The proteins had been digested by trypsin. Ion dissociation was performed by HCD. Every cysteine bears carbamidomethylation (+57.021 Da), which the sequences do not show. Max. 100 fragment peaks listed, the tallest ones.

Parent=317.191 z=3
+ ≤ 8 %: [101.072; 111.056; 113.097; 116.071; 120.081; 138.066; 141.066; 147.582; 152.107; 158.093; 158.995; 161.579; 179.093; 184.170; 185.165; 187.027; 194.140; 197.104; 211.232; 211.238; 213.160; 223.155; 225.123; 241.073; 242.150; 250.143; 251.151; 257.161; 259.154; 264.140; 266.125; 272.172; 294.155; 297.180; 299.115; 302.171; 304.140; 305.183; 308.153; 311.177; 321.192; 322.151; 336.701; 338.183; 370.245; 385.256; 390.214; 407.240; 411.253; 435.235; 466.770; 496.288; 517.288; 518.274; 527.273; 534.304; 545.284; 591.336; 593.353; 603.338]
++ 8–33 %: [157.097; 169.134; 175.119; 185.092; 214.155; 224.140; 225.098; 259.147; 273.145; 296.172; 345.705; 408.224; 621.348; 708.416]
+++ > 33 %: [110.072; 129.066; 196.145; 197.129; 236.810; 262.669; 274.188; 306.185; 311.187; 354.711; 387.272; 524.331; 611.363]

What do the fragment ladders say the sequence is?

At charge 3+, a precursor m/z of 317.191 gives a neutral mass of 948.551 Da.

y series (read from the C-terminus; start 19.018, water plus a proton):
y1 175.119: +156.101 = R
y2 274.188: +99.069 = V
y3 387.272: +113.084 = L/I
y4 524.331: +137.059 = H
y5 611.363: +87.032 = S
y6 708.416: +97.053 = P
The gap from the last y ion to the whole peptide (MH+) is 241.14, which corresponds to a gap consistent with L/I + Q

The steps fix <gap 241.14>PSHLVR, where a mass stands for residues that they leave open. Leu and Ile weigh the same, so both are written L.

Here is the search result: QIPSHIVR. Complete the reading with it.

241.14 = QI (calculated 241.143)
Its calculated mass is 948.550 Da, and the precursor gives 948.551.

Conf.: very high, 99%
Peak identities: y6++ at 354.711, y3+ at 387.272, y4++ at 262.669, y5+ at 611.363, immonium H at 110.072, y6+++ at 236.810, p-H2O+++ at 311.187, y5++ at 306.185, y2+ at 274.188, y4+ at 524.331, y1+ at 175.119, a2+ at 214.155, b2-H2O+ at 224.140, internal PS-CO at 157.097, y6+ at 708.416, internal SH at 225.098, y6-H2O++ at 345.705, b5-H2O++ at 273.145, internal PS at 185.092, b4-H2O+ at 408.224, internal PSH-H2O at 304.140, internal PSH at 322.151, y5-H2O+ at 593.353, b5-H2O+ at 545.284, y5-H2O++ at 297.180, a1+ at 101.072, b2-NH3+ at 225.123, y3++ at 194.140, internal IPSH at 435.235, y2-NH3+ at 257.161, b2+ at 242.150, internal HI-CO at 223.155, internal IV at 213.160, internal SHI at 338.183, internal HI at 251.151, internal SH-CO at 197.104, y7++ at 411.253, b3-H2O+ at 321.192, y3-NH3+ at 370.245, y1-NH3+ at 158.093, internal PSHIV at 534.304, internal IV-CO at 185.165